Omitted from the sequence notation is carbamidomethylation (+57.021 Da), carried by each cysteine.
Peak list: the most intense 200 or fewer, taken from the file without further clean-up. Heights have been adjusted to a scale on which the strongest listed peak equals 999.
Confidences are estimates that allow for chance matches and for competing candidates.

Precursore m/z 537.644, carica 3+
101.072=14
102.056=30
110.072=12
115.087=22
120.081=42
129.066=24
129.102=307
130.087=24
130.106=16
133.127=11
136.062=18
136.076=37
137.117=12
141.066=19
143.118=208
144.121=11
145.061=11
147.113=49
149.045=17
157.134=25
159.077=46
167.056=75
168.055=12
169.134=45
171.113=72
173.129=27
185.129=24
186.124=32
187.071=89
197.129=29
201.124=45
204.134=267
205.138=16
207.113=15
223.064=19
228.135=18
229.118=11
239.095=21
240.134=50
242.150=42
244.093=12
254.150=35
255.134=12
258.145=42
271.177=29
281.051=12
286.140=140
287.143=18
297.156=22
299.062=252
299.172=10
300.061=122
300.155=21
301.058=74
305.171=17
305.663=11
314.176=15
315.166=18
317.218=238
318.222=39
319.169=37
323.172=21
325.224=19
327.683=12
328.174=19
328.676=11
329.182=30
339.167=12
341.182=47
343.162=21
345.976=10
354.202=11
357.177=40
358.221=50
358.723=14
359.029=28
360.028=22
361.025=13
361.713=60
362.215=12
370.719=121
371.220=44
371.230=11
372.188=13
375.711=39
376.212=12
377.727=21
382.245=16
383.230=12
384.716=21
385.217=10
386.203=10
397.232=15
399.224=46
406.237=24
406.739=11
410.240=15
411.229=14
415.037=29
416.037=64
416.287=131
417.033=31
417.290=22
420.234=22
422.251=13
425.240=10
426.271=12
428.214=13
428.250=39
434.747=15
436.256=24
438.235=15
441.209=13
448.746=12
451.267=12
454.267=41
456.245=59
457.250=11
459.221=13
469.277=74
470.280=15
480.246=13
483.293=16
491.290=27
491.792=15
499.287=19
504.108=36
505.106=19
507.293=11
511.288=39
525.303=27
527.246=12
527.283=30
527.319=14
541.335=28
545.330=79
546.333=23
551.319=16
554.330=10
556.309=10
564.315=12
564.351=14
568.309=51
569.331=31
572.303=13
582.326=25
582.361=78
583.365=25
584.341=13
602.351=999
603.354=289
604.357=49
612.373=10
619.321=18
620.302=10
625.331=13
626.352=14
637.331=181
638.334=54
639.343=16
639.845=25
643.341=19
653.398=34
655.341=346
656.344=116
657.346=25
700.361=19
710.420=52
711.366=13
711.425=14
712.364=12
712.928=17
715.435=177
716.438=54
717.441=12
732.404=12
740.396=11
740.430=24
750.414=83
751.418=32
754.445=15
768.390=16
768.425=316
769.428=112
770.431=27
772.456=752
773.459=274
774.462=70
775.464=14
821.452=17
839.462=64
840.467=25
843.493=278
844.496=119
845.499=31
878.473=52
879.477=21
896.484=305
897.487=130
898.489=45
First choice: GEKPVGSLAGIGEVLGK (confident, 99%)
Chemical formula: C71H123N19O23
Theoretical neutral mass: 1609.9039 Da
Bond coverage: 14 of 16
Source protein: Barrier-to-autointegration factor (BANF1, O75531)
Taxon: Homo sapiens
Measured neutral mass: 1609.910 Da
Order not shown by the fragments: G1-E2, P4-V5
Peak identities: 101.072 internal-AG-CO | 102.056 imm. E | 129.066 internal-AG | 129.102 y1-H2O | 130.087 y1-NH3 | 130.106 y1-H2O isotope | 143.118 internal-GI-CO | 144.121 internal-GI-CO isotope | 145.061 internal-GS | 147.113 y1 | 157.134 internal-LA-CO | 159.077 a2 | 169.134 internal-PV-CO | 171.113 internal-GI | 173.129 internal-SL-CO | 185.129 internal-LA | 186.124 y2-H2O | 187.071 b2 | 197.129 internal-PV | 201.124 internal-SL | 204.134 y2 | 205.138 y2 isotope | 228.135 internal-GIG | 229.118 internal-EV | 240.134 internal-EK-H2O | 242.150 internal-LAG | 254.150 internal-PVG | 258.145 internal-EK | 286.140 internal-GEV | 287.143 internal-GEV isotope | 297.156 b3-H2O | 299.172 internal-AGIG | 300.155 internal-IGE | 315.166 b3 | 317.218 y3 | 318.222 y3 isotope | 319.169 b7-H2O++ | 325.224 internal-KPV | 328.174 b7++ | 328.676 b7++ isotope | 329.182 internal-GSLA | 341.182 internal-PVGS | 357.177 internal-GIGE | 358.221 y7++ | 358.723 y7++ isotope | 375.711 b8-H2O++ | 376.212 b8-H2O++ isotope | 377.727 y8-H2O++ | 382.245 internal-KPVG | 384.716 b8++ | 385.217 b8++ isotope | 399.224 internal-IGEV | 411.229 b9-H2O++ | 416.287 y4 | 417.290 y4 isotope | 420.234 b9++ | 422.251 y9++ | 448.746 b10++ | 454.267 internal-EKPV | 483.293 a5 | 511.288 b5 | 525.303 internal-PVGSLA | 527.319 y5-H2O | 545.330 y5 | 546.333 y5 isotope | 568.309 b6 | 584.341 y6-H2O | 602.351 y6 | 603.354 y6 isotope | 604.357 y6 2nd isotope | 637.331 b7-H2O | 638.334 b7-H2O isotope | 655.341 b7 | 656.344 b7 isotope | 657.346 b7 2nd isotope | 712.928 y15++ | 715.435 y7 | 716.438 y7 isotope | 717.441 y7 2nd isotope | 740.430 a8 | 750.414 b8-H2O | 751.418 b8-H2O isotope | 754.445 y8-H2O | 768.425 b8 | 769.428 b8 isotope | 770.431 b8 2nd isotope | 772.456 y8 | 773.459 y8 isotope | 774.462 y8 2nd isotope | 775.464 y8 3rd isotope | 821.452 b9-H2O | 839.462 b9 | 840.467 b9 isotope | 843.493 y9 | 844.496 y9 isotope | 845.499 y9 2nd isotope | 878.473 b10-H2O | 879.477 b10-H2O isotope | 896.484 b10 | 897.487 b10 isotope | 898.489 b10 2nd isotope

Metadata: Species sampled: Homo sapiens. The study follows nerve growth factor (NGF)-induced TrkA signaling over time in human neuroblastoma SH-SY5Y cells with tetracycline-inducible TrkA expression. Triple SILAC-labelled cells were stimulated with NGF for different times and analysed at the phosphoproteome, interactome and proteome level, in biological replicates. Each run mixes three time points, one per SILAC label. Sample conditions: strain: SH-SY5Y; material: cells; genotype: tetracycline-inducible TrkA expression, induced; treatment: NGF, unstimulated control (SILAC mix); method: Q Exactive, triple SILAC labelling; extract: phosphopeptides, SCX fractionation and TiO2 enrichment; silac time points: 0, 10, 45 min; fraction: SCX S07_S08. Fragmentation used: HCD.